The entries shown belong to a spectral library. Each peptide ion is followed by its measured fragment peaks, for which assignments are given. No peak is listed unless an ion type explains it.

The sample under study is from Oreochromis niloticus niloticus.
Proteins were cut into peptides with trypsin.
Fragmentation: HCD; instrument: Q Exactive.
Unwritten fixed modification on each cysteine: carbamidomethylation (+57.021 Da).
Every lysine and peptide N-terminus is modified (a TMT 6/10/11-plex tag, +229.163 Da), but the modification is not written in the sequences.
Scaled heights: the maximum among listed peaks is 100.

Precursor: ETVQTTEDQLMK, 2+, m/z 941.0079
moz=230.17 | i=100 | ann=intact tag
moz=331.22 | i=25 | ann=a_1
moz=359.21 | i=43 | ann=b_1
moz=376.28 | i=54 | ann=y_1
moz=432.27 | i=14 | ann=a_2
moz=460.26 | i=42 | ann=b_2
moz=507.32 | i=36 | ann=y_2
moz=531.34 | i=11 | ann=a_3
moz=541.32 | i=3 | ann=b_3-18
moz=559.33 | i=36 | ann=b_3
moz=620.40 | i=15 | ann=y_3
moz=659.39 | i=7 | ann=a_4
moz=687.39 | i=35 | ann=b_4
moz=730.45 | i=3 | ann=y_4-18
moz=731.43 | i=9 | ann=y_4-17
moz=748.46 | i=39 | ann=y_4
moz=788.44 | i=18 | ann=b_5
moz=863.49 | i=12 | ann=y_5
moz=932.01 | i=22 | ann=precursor-18^2+
moz=992.53 | i=8 | ann=y_6
moz=1018.52 | i=8 | ann=b_7
moz=1093.57 | i=13 | ann=y_7
moz=1133.55 | i=31 | ann=b_8
moz=1194.63 | i=19 | ann=y_8
moz=1305.65 | i=9 | ann=y_9-17
moz=1322.69 | i=13 | ann=y_9
moz=1374.69 | i=12 | ann=b_10
moz=1421.75 | i=3 | ann=y_10
moz=1505.74 | i=13 | ann=b_11
moz=1522.79 | i=11 | ann=y_11
Confidence: near certain